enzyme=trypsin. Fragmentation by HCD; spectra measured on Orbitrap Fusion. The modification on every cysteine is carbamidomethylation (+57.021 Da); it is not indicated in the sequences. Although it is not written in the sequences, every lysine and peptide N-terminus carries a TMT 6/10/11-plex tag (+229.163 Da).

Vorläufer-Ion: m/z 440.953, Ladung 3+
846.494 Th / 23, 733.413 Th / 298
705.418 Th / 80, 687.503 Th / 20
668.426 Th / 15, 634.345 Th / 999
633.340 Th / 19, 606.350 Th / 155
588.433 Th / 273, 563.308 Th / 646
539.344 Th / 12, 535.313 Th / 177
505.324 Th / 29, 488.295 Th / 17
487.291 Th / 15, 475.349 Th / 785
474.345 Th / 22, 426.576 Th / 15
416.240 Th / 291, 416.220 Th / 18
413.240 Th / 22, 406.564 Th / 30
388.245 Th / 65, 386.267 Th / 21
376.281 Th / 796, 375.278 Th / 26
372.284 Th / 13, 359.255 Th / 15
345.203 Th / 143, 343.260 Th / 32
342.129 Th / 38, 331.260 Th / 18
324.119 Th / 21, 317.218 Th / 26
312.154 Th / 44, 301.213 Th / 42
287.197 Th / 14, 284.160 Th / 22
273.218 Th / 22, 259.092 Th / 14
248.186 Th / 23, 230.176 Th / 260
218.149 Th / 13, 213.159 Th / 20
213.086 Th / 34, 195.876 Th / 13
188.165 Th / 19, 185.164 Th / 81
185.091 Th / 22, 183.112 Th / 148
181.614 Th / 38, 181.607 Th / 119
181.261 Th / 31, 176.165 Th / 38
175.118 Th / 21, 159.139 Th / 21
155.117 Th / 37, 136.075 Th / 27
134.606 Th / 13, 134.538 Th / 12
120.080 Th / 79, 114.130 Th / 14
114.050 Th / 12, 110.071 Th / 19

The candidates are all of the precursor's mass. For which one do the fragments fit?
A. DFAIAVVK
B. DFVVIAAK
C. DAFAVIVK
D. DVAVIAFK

DAFAVIVK, choice C.

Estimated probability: 99%
Annotated peaks: imm(F) 120.08, b1 345.20, y1-17 359.26, y1 376.28, a2 388.25, b2 416.24, y2 475.35, a3 535.31, b3 563.31, y3 588.43, a4 606.35, b4 634.35, y4 687.50, a5 705.42, b5 733.41, b6 846.49